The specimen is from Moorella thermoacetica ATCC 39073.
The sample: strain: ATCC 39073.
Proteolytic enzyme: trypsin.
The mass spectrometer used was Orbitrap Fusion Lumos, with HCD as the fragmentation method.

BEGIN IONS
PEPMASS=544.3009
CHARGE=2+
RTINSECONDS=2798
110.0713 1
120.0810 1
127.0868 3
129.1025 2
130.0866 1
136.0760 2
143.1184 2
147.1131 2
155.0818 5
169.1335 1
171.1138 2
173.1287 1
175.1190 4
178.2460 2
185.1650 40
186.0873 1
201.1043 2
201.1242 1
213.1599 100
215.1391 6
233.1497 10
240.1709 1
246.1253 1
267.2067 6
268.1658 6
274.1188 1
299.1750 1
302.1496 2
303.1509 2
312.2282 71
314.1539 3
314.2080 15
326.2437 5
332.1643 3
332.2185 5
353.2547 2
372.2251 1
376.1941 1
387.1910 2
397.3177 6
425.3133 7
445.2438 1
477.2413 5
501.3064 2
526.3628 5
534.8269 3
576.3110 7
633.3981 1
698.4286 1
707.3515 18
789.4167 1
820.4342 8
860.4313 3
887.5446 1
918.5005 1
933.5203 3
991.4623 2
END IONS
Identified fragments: 175.1190 is y1 +R, 376.1941 is y4 +GGS, 477.2413 is y5 +T, 576.3110 is y6 +V, 707.3515 is y7 +M, 820.4342 is y8 +I, 933.5203 is y9 +L, 155.0818 is b2 +GP, 268.1658 is b3 +L, 302.1496 is y3-NH3, 127.0868 is a2, 240.1709 is a3
Proposed sequence: GPLIMVTGGSR, 99%
Mods: none
Elemental formula: C46H82N14O14S
Mass error: +1.5 ppm
Cleavages seen: 7 of 10
Observed mass: 1086.587 Da